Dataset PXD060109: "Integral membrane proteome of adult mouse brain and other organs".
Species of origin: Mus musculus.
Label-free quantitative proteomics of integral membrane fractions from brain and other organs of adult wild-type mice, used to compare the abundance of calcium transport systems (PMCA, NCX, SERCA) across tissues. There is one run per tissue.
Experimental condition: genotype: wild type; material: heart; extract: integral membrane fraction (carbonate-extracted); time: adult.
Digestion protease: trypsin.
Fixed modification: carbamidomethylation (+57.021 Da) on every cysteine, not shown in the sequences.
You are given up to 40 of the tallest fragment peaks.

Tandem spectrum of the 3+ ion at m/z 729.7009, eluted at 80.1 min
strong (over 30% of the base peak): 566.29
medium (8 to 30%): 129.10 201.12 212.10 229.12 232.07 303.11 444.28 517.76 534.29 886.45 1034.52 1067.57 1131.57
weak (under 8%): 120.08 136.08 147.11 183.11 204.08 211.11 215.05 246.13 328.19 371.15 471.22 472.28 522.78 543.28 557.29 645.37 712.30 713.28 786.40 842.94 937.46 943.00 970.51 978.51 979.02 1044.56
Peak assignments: 129.10 y1-H2O, 147.11 y1, 204.08 a2, 232.07 b2, 303.11 b3, 444.28 y4, 786.40 y14++, 842.94 y15++, 886.45 y16++, 943.00 y17++, 978.51 y18++, 979.02 y18++ 13C
Peptide call: ACALSIAES(fo)CRPGDKVPSIK - unlikely, 25%; alternatively ACALSIAESCRPGDKVPS(fo)IK - unlikely, 10%
Positional isomers that this scan does not fully resolve.